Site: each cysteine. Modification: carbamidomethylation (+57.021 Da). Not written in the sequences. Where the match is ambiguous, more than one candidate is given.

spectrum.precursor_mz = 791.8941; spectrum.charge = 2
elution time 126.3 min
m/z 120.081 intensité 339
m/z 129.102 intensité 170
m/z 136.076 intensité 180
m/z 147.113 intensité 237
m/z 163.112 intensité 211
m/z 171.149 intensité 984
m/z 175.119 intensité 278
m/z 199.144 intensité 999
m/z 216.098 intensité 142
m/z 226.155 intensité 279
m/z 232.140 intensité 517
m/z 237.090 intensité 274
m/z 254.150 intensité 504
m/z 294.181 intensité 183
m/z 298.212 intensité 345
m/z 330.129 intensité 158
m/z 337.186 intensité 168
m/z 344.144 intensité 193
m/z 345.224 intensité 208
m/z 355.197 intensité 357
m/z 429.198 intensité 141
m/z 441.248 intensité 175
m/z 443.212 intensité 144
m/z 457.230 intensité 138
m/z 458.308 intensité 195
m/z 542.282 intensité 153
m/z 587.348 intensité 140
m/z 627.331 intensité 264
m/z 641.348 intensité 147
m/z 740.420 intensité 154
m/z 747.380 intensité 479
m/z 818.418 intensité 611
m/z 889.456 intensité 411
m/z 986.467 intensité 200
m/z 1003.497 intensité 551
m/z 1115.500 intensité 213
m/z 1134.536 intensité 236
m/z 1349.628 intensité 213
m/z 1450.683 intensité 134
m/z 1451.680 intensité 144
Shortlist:
1. (+26)-LNTLETEEWFFK	probable
Mods: an acetaldehyde adduct on the N-terminus
Calculated mass: 1581.7715 Da
Bond coverage: 9 of 11
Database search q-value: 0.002
From protein: Tyrosine-protein kinase Lyn (LYN, P07948)
Precursor neutral mass: 1581.774 Da
Stretches of unproven order: L1-N2
Peak labels:
- y1, 147.113
- y2, 294.181
- y3, 441.248
- y4, 627.331
- y6^2+, 443.212
- y7, 986.467
- y8, 1115.500
- b2, 254.150
- b3, 355.197
- y1-H2O, 129.102
- b3-H2O, 337.186
- a2, 226.155
- immonium F, 120.081

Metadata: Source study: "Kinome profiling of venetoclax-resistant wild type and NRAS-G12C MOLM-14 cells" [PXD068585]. The sample material stems from Homo sapiens. The study asks how acute myeloid leukemia cells become resistant to venetoclax and gilteritinib, with RAS pathway stimulation as the suspected cause. Kinome profiling by multiplexed kinase inhibitor bead enrichment compared MOLM-14 cells with wild type or G12C-mutant NRAS, either treatment-naive or venetoclax resistant. Sample conditions: strain: MOLM-14; material: cells; genotype: NRAS G12C; extract: multiplexed kinase inhibitor bead enrichment. Digestion: trypsin. Instrument: Q Exactive HF, HCD.